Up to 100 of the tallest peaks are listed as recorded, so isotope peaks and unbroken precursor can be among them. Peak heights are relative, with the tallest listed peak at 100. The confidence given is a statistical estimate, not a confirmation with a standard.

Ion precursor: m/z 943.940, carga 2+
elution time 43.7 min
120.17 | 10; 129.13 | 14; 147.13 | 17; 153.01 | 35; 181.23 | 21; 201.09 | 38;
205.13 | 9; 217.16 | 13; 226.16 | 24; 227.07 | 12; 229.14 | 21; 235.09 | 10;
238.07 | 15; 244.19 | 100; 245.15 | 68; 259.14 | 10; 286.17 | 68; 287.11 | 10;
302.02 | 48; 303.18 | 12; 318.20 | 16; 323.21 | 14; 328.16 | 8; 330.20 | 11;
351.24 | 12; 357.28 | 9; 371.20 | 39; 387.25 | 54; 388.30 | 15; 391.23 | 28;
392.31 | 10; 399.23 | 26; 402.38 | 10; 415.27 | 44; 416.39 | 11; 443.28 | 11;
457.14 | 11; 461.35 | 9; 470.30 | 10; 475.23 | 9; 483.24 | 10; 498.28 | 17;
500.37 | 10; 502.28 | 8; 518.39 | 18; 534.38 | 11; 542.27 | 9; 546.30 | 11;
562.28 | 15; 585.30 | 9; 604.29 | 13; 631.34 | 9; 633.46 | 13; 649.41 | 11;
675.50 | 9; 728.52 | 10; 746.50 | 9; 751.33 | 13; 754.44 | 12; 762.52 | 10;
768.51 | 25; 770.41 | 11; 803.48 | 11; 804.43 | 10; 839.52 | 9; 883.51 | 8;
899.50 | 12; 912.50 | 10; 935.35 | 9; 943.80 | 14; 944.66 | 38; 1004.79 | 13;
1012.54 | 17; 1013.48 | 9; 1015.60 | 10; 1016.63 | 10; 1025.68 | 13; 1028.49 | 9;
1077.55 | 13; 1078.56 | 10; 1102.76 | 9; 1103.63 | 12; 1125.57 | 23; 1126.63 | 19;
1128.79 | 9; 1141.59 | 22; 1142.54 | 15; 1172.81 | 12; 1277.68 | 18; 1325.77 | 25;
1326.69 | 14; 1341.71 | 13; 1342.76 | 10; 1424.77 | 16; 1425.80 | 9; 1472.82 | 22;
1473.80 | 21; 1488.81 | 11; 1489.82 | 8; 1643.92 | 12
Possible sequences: {"PMGIFSILEEECM(ox)FPK": "tentative", "PM(ox)GIFSILEEECMFPK": "doubtful", "P(ox)MGIFSILEEECMFPK": "doubtful"}
Same sequence; the site is what is uncertain.
Annotation under the best match:
Imm-F: 120.17
y1-18: 129.13
y1: 147.13
a2: 201.09
y2-18: 226.16
b2: 229.14
y2: 244.19
b3: 286.17
a4: 371.20
y3: 391.23
y3 isotope: 392.31
b4: 399.23
a5: 518.39
b5: 546.30
b6: 633.46
b7: 746.50
y6: 770.41
y7: 899.50
y8: 1028.49
y9: 1141.59
y9 isotope: 1142.54
y11: 1341.71
y11 isotope: 1342.76
y12: 1488.81
y12 isotope: 1489.82

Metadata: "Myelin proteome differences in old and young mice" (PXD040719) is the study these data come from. Taxon: Mus musculus. Conditions of this sample: strain: C57BL/6J; material: sciatic nerve myelin fraction (pooled nerves); extract: myelin isolated by sucrose gradient ultracentrifugation. The protein sample was treated with trypsin for digestion. The peptide ions were fragmented by HCD; the mass spectrometer was Orbitrap Fusion Lumos. The fragment scans are low resolution (about ±0.5 m/z).